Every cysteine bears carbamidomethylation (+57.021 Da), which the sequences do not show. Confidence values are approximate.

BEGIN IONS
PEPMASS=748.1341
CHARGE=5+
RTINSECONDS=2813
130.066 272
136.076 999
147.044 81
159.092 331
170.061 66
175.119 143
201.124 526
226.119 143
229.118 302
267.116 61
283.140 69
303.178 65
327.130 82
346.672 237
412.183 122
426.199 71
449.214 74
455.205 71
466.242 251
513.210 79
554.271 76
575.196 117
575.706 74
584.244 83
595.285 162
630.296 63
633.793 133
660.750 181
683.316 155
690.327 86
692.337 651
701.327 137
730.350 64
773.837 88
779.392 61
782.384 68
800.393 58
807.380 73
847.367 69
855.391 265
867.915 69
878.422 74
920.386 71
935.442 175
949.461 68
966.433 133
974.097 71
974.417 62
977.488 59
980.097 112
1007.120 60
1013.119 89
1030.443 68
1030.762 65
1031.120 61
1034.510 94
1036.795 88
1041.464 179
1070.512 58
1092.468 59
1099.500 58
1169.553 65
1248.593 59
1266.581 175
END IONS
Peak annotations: none
Shortlist: unassigned

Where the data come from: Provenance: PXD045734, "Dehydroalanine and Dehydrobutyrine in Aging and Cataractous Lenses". Sample source (organism): Homo sapiens. Sample conditions: material: lens fiber cells; extract: urea-insoluble fraction. Digestion of the proteins employed trypsin. Fragmentation by HCD; spectra measured on Q Exactive.